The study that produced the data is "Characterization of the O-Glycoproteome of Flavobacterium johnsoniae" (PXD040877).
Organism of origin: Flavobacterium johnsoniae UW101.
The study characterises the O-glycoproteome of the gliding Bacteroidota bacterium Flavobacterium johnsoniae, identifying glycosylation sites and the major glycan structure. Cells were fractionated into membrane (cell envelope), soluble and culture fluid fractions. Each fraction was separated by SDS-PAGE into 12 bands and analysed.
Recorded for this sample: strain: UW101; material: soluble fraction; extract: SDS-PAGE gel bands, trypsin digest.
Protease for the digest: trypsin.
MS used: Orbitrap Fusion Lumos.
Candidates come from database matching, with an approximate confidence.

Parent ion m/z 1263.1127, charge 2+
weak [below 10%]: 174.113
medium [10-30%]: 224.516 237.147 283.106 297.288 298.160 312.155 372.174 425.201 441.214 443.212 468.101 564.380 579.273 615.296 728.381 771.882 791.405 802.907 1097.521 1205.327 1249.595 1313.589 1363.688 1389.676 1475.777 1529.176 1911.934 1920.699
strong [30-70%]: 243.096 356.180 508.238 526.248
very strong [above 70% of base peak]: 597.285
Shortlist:
1. [Delta:H(2)C(2)]-TDLSTAIEELLTDIENGDKFM[Oxidation]K: low
Neutral mass: 2524.211 Da
Peak annotations:
441.214 y3 +FM[Oxidation]K
1097.521 y9
1313.589 y11 +TD
243.096 b2 +[Delta:H(2)C(2)]-TD
356.180 b3 +L
443.212 b4 +S
615.296 b6 +TA
728.381 b7 +I
791.405 y7-CH4SO
1249.595 y11-CH4SO
425.201 b4-H2O
526.248 b5-H2O
597.285 b6-H2O
372.174 internal IEE